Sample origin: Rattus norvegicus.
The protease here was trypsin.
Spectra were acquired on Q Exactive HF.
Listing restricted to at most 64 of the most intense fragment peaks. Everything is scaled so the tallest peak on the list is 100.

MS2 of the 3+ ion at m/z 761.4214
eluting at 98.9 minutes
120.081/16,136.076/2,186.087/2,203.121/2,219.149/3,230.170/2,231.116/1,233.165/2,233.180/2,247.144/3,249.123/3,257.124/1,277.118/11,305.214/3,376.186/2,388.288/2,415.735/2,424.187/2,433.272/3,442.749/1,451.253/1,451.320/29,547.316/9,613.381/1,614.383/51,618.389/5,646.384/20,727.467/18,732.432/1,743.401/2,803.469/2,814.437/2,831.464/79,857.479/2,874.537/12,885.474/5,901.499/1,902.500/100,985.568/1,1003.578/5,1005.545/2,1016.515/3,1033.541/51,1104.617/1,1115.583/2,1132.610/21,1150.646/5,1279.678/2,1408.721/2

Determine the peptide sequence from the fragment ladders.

The precursor appears at m/z 761.4214 with charge 3+; its neutral mass is 2281.242 Da.

y series from the C-terminal end, starting value H2O + H+ (19.018):
y1 451.320: +432.302 = K(+304.21)
y2 614.383: +163.063 = Y
y3 727.467: +113.084 = L/I
y4 874.537: +147.070 = F
y5 1003.578: +129.041 = E
y6 1150.646: +147.068 = F
From: last y ion; to: whole peptide (MH+); difference: 1131.60 = an unresolved gap

b series, read from the N-terminus, starting from a proton (1.007):
b1 433.272: +432.265 = Q with the terminal +304.21
b2 547.316: +114.044 = N
b3 646.384: +99.068 = V
b5 831.464: +185.080 = possibly A + N, or G + Q (order not shown)
b6 902.500: +71.036 = A
b7 1033.541: +131.041 = M
b8 1132.610: +99.069 = V
b9 1279.678: +147.068 = F
b10 1408.721: +129.043 = E

That gives (tmtpro)-QNV(185.080 Da)AMVFEFLYK(tmtpro); these steps do not settle the rest. Leu and Ile weigh the same, so both are written L.

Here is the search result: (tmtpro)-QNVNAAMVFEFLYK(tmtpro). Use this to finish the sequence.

NA weighs 185.080, for the gap of 185.080.
The peptide's calculated mass is 2281.243 Da.

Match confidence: near certain, 99%
Explained peaks:
451.320: y1
614.383: y2
727.467: y3
874.537: y4
1003.578: y5
1150.646: y6
433.272: b1
547.316: b2
646.384: b3
831.464: b5
902.500: b6
1033.541: b7
1132.610: b8
1279.678: b9
1408.721: b10
985.568: y5-H2O
743.401: b4-NH3
814.437: b5-NH3
885.474: b6-NH3
1016.515: b7-NH3
1115.583: b8-NH3
618.389: a3
803.469: a5
1005.545: a7
1104.617: a8
186.087: internal NA
203.121: internal MV-CO
219.149: internal VF-CO
231.116: internal MV
247.144: internal VF
249.123: internal FE-CO
257.124: internal NAA
277.118: internal FE
376.186: internal VFE
424.187: internal FEF
120.081: imm F
136.076: imm Y
305.214: whole tag